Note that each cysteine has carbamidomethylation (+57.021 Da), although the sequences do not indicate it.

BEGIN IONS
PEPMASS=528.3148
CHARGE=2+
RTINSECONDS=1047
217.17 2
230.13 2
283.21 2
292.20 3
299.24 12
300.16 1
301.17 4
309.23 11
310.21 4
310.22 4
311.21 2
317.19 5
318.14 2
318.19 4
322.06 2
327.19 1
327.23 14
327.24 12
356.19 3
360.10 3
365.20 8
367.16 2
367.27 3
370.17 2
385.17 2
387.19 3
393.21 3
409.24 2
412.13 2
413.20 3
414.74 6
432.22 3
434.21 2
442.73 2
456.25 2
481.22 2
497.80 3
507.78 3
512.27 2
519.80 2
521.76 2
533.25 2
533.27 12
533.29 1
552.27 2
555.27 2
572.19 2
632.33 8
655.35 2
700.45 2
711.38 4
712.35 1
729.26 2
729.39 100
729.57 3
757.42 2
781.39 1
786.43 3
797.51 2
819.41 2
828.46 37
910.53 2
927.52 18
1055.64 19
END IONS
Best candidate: KVVPVTDAAR
Confidence in the match: 0.99
Molecular formula: C46H82N14O14
Calculated mass: 1054.6135 Da
Share of listed intensity explained: 67%
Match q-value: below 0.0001
Taxon: Caulobacter vibrioides
Observed mass: 1054.615 Da
Stretches of unproven order: A8-R10
Peak annotations: 729.39 (y7), 828.46 (y8), 927.52 (y9), 327.24 (b3), 533.27 (y5), 299.24 (a3), 309.23 (b3-H2O), 632.33 (y6), 365.20 (y7²⁺), 414.74 (y8²⁺), 317.19 (y3), 310.21 (b3-NH3), 711.38 (y7-H2O), 413.20 (PVTD internal), 356.19 (y7-H2O²⁺), 432.22 (y4), 387.19 (VTDA internal), 519.80 (parent-NH3²⁺), 300.16 (y3-NH3)

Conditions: organism=Caulobacter vibrioides NA1000. Conditions of this sample: strain: NA1000; material: whole cells. Proteolytic enzyme: trypsin. The measurements were made on timsTOF Pro.